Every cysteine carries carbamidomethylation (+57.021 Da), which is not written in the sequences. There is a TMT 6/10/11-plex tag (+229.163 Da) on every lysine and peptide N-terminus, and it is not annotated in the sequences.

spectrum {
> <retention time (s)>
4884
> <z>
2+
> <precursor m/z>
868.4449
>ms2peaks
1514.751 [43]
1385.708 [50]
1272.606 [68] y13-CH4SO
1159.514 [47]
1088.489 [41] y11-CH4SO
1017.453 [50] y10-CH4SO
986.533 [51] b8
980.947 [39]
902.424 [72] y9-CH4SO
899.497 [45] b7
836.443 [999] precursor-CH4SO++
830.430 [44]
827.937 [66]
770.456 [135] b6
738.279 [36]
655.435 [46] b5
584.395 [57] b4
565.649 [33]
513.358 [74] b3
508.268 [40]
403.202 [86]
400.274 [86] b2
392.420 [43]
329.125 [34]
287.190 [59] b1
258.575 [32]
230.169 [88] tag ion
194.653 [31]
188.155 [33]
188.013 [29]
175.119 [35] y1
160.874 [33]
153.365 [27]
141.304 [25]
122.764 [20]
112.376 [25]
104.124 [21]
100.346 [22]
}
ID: GILAADESVGTM(ox)GNR
ID confidence: almost certain
Modified residues: oxidation on M12 | Chemical formula: C68[13C]4H123N20[15N]O26S | Precursor error: -1.2 ppm | Explained intensity: 69% | Bonds covered: 9 of 14

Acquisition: Species sampled: Felis catus. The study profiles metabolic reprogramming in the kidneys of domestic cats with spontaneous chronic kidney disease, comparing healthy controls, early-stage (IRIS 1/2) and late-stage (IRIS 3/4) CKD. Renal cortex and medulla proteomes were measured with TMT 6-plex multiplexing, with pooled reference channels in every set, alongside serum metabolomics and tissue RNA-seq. The sample: material: kidney cortex. Proteins were subjected to digestion with trypsin. Analysis was carried out on Orbitrap Fusion Lumos.